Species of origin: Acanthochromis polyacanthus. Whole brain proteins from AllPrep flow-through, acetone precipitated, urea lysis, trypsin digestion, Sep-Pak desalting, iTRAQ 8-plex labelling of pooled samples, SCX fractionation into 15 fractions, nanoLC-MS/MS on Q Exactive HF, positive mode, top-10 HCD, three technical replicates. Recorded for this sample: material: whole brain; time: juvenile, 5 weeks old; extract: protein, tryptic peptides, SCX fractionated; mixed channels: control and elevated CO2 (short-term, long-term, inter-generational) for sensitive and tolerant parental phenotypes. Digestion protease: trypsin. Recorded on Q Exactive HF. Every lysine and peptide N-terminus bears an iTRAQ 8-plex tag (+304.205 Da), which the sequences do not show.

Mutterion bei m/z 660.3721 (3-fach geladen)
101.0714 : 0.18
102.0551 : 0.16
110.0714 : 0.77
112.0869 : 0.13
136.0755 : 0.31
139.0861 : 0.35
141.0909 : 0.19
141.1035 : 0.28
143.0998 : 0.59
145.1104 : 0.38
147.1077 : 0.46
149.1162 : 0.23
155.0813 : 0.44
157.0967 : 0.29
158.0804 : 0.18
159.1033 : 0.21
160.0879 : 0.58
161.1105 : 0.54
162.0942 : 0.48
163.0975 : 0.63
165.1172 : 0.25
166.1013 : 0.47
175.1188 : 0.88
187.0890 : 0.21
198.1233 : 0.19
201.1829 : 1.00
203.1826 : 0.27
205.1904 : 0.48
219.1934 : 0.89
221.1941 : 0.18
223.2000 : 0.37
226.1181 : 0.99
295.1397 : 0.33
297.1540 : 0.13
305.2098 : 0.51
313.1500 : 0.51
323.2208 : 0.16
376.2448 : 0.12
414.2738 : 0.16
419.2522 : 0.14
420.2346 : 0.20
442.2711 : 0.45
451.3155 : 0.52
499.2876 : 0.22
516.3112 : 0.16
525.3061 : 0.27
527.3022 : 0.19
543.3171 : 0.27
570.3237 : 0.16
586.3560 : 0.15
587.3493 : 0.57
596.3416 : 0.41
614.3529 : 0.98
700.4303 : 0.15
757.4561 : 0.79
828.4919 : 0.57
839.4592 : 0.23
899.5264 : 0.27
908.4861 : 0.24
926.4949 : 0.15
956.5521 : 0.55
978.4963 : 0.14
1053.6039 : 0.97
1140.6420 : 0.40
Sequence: HTAPQSPGAAGIAEVLR [99%]
Modified residues: only the fixed ones | Formula: C79[13C]7H143N26[15N]O26 | Calculated monoisotopic mass: 1978.0903 Da | Precursor error: +2.1 ppm | Order not fixed by the main ion series: P4-Q5, E14-L16
Peak labels:
mz,ion
101.0714,imm Q
102.0551,imm E
110.0714,imm H
112.0869,imm R-NH3
155.0813,int(PG)
175.1188,y1
198.1233,int(PQ-CO)
226.1181,int(PQ)
295.1397,int(PQS-H2O)
297.1540,int(APQ)
305.2098,whole tag
313.1500,int(PQS)
414.2738,a1
420.2346,b5^2
442.2711,b1
499.2876,y4-NH3
516.3112,y4
525.3061,b2-H2O
527.3022,y11^2
543.3171,b2
570.3237,y5-NH3
586.3560,a3
587.3493,y5
596.3416,b3-H2O
614.3529,b3
700.4303,y6
757.4561,y7
828.4919,y8
839.4592,b5
899.5264,y9
908.4861,b6-H2O
926.4949,b6
956.5521,y10
1053.6039,y11
1140.6420,y12